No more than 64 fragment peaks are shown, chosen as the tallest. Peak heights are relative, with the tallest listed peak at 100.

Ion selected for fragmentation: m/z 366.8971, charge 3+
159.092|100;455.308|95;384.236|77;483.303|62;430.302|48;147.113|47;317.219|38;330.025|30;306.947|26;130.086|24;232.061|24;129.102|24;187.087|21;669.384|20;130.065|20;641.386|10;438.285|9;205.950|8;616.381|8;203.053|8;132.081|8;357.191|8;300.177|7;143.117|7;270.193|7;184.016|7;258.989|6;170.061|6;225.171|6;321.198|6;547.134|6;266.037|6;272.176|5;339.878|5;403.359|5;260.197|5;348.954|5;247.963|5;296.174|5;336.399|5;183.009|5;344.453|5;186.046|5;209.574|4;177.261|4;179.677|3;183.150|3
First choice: RLNVWLGIK
Estimated probability: 99%
Lower-ranked matches: none
Calculated monoisotopic mass: 1097.6709 Da; Precursor error: -1.3 ppm; Share of listed intensity explained: 68%; Backbone bonds with an ion: 7 of 8; Residues the ladder does not order: R1-L2
Fragment matches:
159.092|100 <immonium W>;455.308|95 <a4>;384.236|77 <b3>;483.303|62 <b4>;430.302|48 <y4>;147.113|47 <y1>;317.219|38 <y3>;330.025|30 <unassigned>;306.947|26 <unassigned>;130.086|24 <y1-17>;232.061|24 <unassigned>;129.102|24 <y1-18>;187.087|21 <unassigned>;669.384|20 <b5>;130.065|20 <unassigned>;641.386|10 <a5>;438.285|9 <unassigned>;205.950|8 <unassigned>;616.381|8 <y5>;203.053|8 <unassigned>;132.081|8 <unassigned>;357.191|8 <int WLG>;300.177|7 <unassigned>;143.117|7 <unassigned>;270.193|7 <b2>;184.016|7 <unassigned>;258.989|6 <unassigned>;170.061|6 <unassigned>;225.171|6 <unassigned>;321.198|6 <unassigned>;547.134|6 <unassigned>;266.037|6 <unassigned>;272.176|5 <unassigned>;339.878|5 <unassigned>;403.359|5 <unassigned>;260.197|5 <y2>;348.954|5 <unassigned>;247.963|5 <unassigned>;296.174|5 <unassigned>;336.399|5 <unassigned>;183.009|5 <unassigned>;344.453|5 <unassigned>;186.046|5 <unassigned>;209.574|4 <unassigned>;177.261|4 <unassigned>;179.677|3 <unassigned>;183.150|3 <unassigned>

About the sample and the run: Sample origin: Homo sapiens. For digestion, trypsin was used. Fragmented using HCD.